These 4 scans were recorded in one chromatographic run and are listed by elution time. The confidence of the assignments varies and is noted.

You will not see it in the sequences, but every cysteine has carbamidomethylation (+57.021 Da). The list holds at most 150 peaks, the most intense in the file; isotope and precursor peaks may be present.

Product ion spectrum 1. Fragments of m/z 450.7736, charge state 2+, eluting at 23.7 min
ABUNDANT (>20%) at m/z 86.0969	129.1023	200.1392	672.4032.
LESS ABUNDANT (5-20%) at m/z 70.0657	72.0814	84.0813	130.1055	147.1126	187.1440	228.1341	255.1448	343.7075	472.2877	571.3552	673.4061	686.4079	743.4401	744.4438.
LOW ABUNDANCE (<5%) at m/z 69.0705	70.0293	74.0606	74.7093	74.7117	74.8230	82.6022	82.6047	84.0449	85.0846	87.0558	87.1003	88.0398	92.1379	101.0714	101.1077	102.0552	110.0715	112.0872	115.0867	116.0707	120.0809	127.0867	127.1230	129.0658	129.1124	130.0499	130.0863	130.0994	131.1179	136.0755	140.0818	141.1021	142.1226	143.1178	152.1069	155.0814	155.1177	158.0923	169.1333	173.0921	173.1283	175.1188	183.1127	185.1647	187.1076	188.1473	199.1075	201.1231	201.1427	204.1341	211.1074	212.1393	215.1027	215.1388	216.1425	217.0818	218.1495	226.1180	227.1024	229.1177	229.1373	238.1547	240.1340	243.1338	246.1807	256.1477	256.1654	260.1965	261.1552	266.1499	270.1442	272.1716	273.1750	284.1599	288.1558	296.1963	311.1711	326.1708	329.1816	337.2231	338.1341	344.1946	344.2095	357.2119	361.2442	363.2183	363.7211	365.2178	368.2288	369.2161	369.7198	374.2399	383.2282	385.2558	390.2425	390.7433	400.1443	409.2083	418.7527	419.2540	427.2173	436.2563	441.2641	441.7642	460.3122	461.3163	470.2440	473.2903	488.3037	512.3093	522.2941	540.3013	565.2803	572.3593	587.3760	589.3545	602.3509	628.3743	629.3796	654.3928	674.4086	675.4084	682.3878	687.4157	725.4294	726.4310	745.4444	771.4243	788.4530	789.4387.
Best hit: ITPEVTLK
ID confidence: high, 85%
Labelled peaks:
70.0657,imm. P
72.0814,imm. V
74.0606,imm. T
84.0449,imm. E-H2O
84.0813,imm. K-NH3
85.0846,imm. K-NH3 13C
86.0969,imm. L/I
87.1003,imm. L/I 13C
101.1077,imm. K
102.0552,imm. E
129.1023,y1-H2O
130.0863,y1-NH3
147.1126,y1
187.1440,a2
188.1473,a2 13C
215.1388,b2
216.1425,b2 13C
260.1965,y2
326.1708,PEV internal
343.7075,y6^2
344.2095,y6^2 13C
361.2442,y3
427.2173,TPEV internal
460.3122,y4
461.3163,y4 13C
512.3093,a5
522.2941,b5-H2O
540.3013,b5
589.3545,y5
686.4079,y6
687.4157,y6 13C

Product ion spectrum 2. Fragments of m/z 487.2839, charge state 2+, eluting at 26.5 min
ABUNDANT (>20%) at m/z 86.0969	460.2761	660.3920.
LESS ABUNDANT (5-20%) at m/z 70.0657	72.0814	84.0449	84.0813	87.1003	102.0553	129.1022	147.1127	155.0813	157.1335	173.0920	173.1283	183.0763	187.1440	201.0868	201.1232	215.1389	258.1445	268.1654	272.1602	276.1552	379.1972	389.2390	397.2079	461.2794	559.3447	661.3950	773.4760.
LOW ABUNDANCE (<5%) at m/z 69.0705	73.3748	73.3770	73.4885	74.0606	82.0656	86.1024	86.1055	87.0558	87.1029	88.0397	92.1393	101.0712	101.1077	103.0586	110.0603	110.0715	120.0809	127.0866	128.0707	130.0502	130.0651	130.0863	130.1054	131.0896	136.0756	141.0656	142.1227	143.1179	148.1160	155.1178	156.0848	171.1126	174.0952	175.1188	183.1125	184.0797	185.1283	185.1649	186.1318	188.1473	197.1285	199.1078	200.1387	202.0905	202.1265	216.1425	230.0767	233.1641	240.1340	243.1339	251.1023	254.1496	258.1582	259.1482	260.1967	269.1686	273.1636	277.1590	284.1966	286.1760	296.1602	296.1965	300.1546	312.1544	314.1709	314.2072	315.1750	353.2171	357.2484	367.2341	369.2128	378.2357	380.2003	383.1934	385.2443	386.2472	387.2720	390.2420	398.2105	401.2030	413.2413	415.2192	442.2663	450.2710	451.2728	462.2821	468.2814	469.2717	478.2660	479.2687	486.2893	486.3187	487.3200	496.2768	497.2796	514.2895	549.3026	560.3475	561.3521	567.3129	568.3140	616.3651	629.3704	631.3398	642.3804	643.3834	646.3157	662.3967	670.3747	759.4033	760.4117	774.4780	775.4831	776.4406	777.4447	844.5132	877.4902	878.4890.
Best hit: unassigned

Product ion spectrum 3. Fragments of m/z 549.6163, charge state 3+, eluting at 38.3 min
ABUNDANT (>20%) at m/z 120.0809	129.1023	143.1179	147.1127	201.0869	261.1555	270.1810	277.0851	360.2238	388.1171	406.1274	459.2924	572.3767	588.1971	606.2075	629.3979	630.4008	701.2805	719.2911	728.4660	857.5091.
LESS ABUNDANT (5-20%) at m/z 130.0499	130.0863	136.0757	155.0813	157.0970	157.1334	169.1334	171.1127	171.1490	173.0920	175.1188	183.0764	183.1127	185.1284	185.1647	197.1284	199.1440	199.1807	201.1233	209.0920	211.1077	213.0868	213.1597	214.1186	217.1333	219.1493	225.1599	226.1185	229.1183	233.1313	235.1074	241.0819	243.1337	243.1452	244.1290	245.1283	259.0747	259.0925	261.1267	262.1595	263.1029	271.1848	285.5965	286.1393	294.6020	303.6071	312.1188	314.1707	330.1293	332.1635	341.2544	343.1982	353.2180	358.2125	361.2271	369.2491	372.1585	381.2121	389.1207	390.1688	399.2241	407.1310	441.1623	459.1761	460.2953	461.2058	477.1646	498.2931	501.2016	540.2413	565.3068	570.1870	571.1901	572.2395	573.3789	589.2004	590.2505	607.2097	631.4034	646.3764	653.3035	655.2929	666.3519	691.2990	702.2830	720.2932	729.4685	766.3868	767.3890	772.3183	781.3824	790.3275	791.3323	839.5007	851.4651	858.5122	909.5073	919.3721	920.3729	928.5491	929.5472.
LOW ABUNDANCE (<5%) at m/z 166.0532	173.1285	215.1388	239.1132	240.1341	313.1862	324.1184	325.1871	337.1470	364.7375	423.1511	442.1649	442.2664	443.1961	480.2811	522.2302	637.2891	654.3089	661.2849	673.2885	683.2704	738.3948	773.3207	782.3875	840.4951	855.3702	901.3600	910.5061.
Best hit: none found

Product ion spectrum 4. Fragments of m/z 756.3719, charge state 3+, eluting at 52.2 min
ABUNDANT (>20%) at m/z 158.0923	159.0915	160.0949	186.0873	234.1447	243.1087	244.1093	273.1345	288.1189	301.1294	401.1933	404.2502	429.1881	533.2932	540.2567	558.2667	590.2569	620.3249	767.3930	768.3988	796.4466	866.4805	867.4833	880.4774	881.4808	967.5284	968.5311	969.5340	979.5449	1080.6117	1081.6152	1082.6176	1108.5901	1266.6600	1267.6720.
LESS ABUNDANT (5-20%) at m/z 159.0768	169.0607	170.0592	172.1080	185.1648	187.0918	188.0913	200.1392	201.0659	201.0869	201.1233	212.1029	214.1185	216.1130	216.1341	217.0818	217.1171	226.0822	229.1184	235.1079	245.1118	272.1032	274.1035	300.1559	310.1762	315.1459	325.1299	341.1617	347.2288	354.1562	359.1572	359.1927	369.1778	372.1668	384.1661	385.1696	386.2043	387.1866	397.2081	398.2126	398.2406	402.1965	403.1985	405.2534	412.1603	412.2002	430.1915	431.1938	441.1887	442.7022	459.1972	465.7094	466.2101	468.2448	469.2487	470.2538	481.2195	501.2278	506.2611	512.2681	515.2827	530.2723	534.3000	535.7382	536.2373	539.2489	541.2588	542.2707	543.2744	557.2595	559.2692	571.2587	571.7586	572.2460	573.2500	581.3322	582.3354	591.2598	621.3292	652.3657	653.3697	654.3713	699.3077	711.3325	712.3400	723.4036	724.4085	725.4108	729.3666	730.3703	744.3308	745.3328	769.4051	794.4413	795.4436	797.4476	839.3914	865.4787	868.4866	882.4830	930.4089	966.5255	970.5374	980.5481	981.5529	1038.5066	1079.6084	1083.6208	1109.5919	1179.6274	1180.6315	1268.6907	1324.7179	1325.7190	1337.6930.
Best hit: no peptide assigned

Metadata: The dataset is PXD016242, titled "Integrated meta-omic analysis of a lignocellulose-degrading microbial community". Conditions of this sample: organism: SEM1b microbial consortium (Ruminiclostridium thermocellum, Coprothermobacter proteolyticus, Methanothermobacter thermautotrophicus and others); material: cells from culture; medium: spruce cellulose medium; time: 23 h. The sample was digested using trypsin. The mass spectrometer used was Q Exactive, with HCD as the fragmentation method.